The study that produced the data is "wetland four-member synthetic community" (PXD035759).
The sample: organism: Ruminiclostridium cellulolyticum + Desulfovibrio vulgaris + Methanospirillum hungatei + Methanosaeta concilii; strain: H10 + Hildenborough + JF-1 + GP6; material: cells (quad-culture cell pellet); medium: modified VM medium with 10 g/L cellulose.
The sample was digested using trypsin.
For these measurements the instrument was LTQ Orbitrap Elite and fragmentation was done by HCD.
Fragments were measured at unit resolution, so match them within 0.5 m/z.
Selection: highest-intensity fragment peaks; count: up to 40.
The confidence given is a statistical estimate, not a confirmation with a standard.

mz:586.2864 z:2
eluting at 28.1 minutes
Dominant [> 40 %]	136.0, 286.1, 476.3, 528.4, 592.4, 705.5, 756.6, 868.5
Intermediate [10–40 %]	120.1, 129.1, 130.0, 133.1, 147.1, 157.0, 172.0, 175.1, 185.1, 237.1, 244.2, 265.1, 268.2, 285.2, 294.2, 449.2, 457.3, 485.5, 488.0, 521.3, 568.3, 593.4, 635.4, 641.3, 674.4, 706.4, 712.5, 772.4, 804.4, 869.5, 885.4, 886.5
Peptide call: DSTYLANIM[+15.9949]K (confidence 99%)
Mods: oxidation on M9
Formula: C50H82N12O18S
Precursor mass error: -0.7 ppm
Bond coverage: 7 of 9
Order not fixed by the main ion series: D1-S2, N7-I8
Fragment matches: 129.1: y1-H2O, 136.0: Imm-Y, 147.1: y1, 175.1: a2, 185.1: b2-H2O, 286.1: b3-H2O, 294.2: y2, 449.2: b4-H2O, 485.5: y8²⁺, 521.3: y4, 592.4: y5, 593.4: y5 isotope, 705.5: y6, 706.4: y6 isotope, 868.5: y7, 869.5: y7 isotope